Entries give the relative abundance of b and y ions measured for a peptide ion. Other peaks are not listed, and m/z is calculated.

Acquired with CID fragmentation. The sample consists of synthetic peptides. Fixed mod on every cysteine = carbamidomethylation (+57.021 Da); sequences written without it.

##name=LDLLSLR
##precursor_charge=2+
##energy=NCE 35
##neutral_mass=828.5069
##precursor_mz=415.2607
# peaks
(175.119;20) <y1>|(229.118;540) <b2>|(288.203;80) <y2>|(301.205;120) <y5^2>|(342.202;360) <b3>
(358.719;30) <y6^2>|(375.235;890) <y3>|(455.286;210) <b4>|(488.319;580) <y4>|(542.318;20) <b5>
(601.403;1000) <y5>|(655.403;20) <b6>|(716.430;120) <y6>
$$$$

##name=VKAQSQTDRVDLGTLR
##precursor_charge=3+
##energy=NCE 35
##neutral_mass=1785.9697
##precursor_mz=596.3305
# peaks
(228.171;30) <b2>|(465.280;50) <y8^2>|(557.304;40) <b10^2>|(559.356;70) <y5>|(614.818;50) <b11^2>
(637.347;20) <y11^2>|(680.863;70) <y12^2>|(744.892;70) <y13^2>|(780.410;1000) <y14^2>|(844.458;20) <y15^2>
$$$$

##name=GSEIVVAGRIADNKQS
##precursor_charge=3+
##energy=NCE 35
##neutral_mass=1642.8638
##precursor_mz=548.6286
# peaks
(234.108;10) <y2>|(274.103;100) <b3>|(296.140;10) <y5^2>|(331.659;70) <y6^2>|(362.203;10) <y3>
(387.187;200) <b4>|(388.201;70) <y7^2>|(435.246;680) <b9^2>|(466.251;90) <y8^2>|(476.246;90) <y4>
(486.256;490) <b5>|(491.788;280) <b10^2>|(494.762;1000) <y9^2>|(527.306;310) <b11^2>|(530.281;850) <y10^2>
(579.815;900) <y11^2>|(584.820;40) <b12^2>|(585.324;190) <b6>|(591.273;340) <y5>|(629.349;870) <y12^2>
(641.841;20) <b13^2>|(656.361;420) <b7>|(662.310;370) <y6>|(685.891;360) <y13^2>|(705.889;120) <b14^2>
(713.383;60) <b8>|(750.412;410) <y14^2>|(769.918;510) <b15^2>|(775.394;170) <y7>|(793.928;60) <y15^2>
(869.484;90) <b9>|(982.568;50) <b10>
$$$$

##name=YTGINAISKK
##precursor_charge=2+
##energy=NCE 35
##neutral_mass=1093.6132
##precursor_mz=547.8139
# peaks
(265.118;180) <b2>|(275.208;20) <y2>|(322.140;40) <b3>|(330.706;20) <y6^2>|(362.240;140) <y3>
(387.248;20) <y7^2>|(415.758;470) <y8^2>|(435.224;40) <b4>|(466.282;490) <y9^2>|(475.324;90) <y4>
(620.304;40) <b6>|(660.404;510) <y6>|(733.388;50) <b7>|(773.488;90) <y7>|(820.420;10) <b8>
(830.509;1000) <y8>|(931.557;120) <y9>|(948.515;60) <b9>
$$$$

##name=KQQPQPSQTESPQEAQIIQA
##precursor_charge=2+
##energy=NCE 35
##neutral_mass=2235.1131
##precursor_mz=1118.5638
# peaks
(331.198;10) <y3>|(385.219;40) <b3>|(444.282;20) <y4>|(482.272;20) <b4>|(572.340;40) <y5>
(610.331;200) <b5>|(643.377;20) <y6>|(707.383;10) <b6>|(794.416;50) <b7>|(797.379;20) <b14^2>
(832.897;40) <b15^2>|(896.927;260) <b16^2>|(900.479;20) <y8>|(922.474;190) <b8>|(953.469;760) <b17^2>
(997.531;290) <y9>|(1010.011;1000) <b18^2>|(1023.522;80) <b9>|(1074.040;450) <b19^2>|(1084.563;130) <y10>
(1152.564;280) <b10>|(1213.606;20) <y11>|(1239.596;400) <b11>|(1314.654;70) <y12>|(1336.649;20) <b12>
(1442.712;10) <y13>|(1464.708;80) <b13>|(1593.750;140) <b14>|(1626.797;230) <y15>|(1664.787;160) <b15>
(1792.846;110) <b16>|(1851.908;120) <y17>|(1905.930;100) <b17>|(1979.967;20) <y18>
$$$$

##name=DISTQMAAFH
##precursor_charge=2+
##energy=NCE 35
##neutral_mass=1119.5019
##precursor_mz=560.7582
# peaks
(229.118;220) <b2>|(303.145;70) <y2>|(316.150;50) <b3>|(352.663;20) <y6^2>|(374.182;360) <y3>
(403.187;10) <y7^2>|(417.198;20) <b4>|(445.219;180) <y4>|(446.703;170) <y8^2>|(503.245;20) <y9^2>
(545.257;120) <b5>|(576.260;230) <y5>|(676.297;120) <b6>|(704.318;160) <y6>|(747.334;260) <b7>
(805.366;160) <y7>|(818.371;70) <b8>|(892.398;1000) <y8>|(965.440;50) <b9>
$$$$

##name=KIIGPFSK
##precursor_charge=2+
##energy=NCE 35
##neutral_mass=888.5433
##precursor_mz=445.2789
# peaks
(147.113;70) <y1>|(234.145;30) <y2>|(242.186;100) <b2>|(328.710;10) <b6^2>|(355.270;90) <b3>
(372.226;30) <b7^2>|(381.213;50) <y3>|(412.292;20) <b4>|(478.266;50) <y4>|(535.287;290) <y5>
(648.372;1000) <y6>|(656.413;30) <b6>|(743.445;140) <b7>|(761.456;720) <y7>
$$$$

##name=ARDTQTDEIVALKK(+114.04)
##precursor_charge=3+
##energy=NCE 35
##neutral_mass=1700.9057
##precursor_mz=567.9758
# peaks
(228.146;40) <b2>|(261.156;30) <y1>|(286.643;20) <b5^2>|(336.724;160) <y5^2>|(343.172;20) <b3>
(389.251;290) <y2>|(393.266;80) <y6^2>|(394.680;50) <b7^2>|(444.220;60) <b4>|(457.787;50) <y7^2>
(459.202;300) <b8^2>|(502.335;810) <y3>|(515.301;350) <y8^2>|(572.279;50) <b5>|(573.372;450) <y4>
(600.796;270) <b11^2>|(657.338;80) <b12^2>|(672.440;1000) <y5>|(673.326;380) <b6>|(680.378;40) <y11^2>
(721.386;50) <b13^2>|(737.891;170) <y12^2>|(785.524;150) <y6>|(788.353;110) <b7>|(815.942;10) <y13^2>
(914.567;30) <y7>|(917.396;430) <b8>|(1030.480;240) <b9>|(1129.548;30) <b10>|(1130.642;20) <y9>
(1200.585;20) <b11>
$$$$

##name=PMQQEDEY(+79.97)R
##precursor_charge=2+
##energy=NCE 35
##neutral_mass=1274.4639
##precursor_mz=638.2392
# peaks
(229.101;240) <b2>|(357.159;520) <b3>|(396.134;10) <y5^2>|(418.149;1000) <y2>|(460.163;20) <y6^2>
(485.218;300) <b4>|(524.193;260) <y7^2>|(547.191;730) <y3>|(589.713;890) <y8^2>|(614.260;450) <b5>
(662.218;830) <y4>|(729.287;440) <b6>|(791.261;260) <y5>|(858.330;310) <b7>|(919.319;160) <y6>
(1047.378;120) <y7>|(1101.359;80) <b8>|(1178.418;210) <y8>
$$$$

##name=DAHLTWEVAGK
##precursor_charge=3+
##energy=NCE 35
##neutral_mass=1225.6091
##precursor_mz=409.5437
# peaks
(147.113;30) <y1>|(187.071;180) <b2>|(204.134;180) <y2>|(219.111;10) <b4^2>|(252.145;70) <y5^2>
(269.635;50) <b5^2>|(275.171;530) <y3>|(324.130;50) <b3>|(345.184;240) <y6^2>|(362.674;570) <b6^2>
(374.240;1000) <y4>|(395.708;90) <y7^2>|(427.196;590) <b7^2>|(437.214;30) <b4>|(476.730;310) <b8^2>
(503.282;500) <y5>|(512.248;110) <b9^2>|(520.780;90) <y9^2>|(538.262;230) <b5>|(540.759;100) <b10^2>
(556.298;20) <y10^2>|(689.362;70) <y6>|(724.341;160) <b6>|(853.384;170) <b7>
$$$$

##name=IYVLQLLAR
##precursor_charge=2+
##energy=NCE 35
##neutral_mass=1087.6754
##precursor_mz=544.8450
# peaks
(175.119;40) <y1>|(246.156;260) <y2>|(277.155;450) <b2>|(359.240;180) <y3>|(376.223;270) <b3>
(406.771;50) <y7^2>|(472.324;200) <y4>|(488.303;40) <y8^2>|(489.307;130) <b4>|(600.383;380) <y5>
(617.366;100) <b5>|(713.467;610) <y6>|(730.450;150) <b6>|(812.535;1000) <y7>|(843.534;290) <b7>
(914.571;80) <b8>|(975.599;60) <y8>
$$$$